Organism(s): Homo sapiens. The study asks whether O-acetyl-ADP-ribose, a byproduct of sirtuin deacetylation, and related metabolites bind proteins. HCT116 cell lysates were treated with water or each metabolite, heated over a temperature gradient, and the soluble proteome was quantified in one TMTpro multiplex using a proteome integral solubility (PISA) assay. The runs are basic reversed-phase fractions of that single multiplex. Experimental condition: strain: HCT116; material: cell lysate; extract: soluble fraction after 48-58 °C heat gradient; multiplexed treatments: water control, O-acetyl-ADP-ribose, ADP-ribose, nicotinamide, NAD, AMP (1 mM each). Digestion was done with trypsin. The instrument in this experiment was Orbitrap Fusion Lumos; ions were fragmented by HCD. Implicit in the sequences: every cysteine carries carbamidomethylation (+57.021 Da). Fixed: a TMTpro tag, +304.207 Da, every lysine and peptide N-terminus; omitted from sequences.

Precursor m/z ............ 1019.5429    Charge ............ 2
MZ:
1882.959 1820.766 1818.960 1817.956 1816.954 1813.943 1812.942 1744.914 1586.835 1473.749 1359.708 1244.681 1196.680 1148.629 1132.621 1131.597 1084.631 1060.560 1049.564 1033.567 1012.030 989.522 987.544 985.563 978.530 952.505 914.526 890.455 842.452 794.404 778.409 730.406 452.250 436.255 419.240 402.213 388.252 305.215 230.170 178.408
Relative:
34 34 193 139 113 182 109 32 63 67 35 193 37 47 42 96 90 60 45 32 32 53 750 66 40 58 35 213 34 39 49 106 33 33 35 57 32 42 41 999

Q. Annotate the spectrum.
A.
y3 +PFR 419.240
y8 890.455
y9 +V 989.522
y10 +A 1060.560
y11 +A 1131.597
y12 +I 1244.681
y13 +D 1359.708
y14 +N 1473.749
y15 +L 1586.835
b1 +M(ox) 452.250
b4 +LND 794.404
b6 +IA 978.530
b7 +A 1049.564
b8 +V 1148.629
y3-NH3 402.213
b4-CH4SO 730.406
b6-CH4SO 914.526
b7-CH4SO 985.563
b8-CH4SO 1084.631
parent-CH4SO++ 987.544
cleaved tag 305.215

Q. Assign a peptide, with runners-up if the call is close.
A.
  M(ox)LNDIAAVPATAMPFR - near certain

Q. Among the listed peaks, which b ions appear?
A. b1, b4, b6, b7 and b8.

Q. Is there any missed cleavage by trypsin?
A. None were missed.

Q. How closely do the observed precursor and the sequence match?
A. The error is 0.0 ppm, given a calculated m/z of 1019.5429.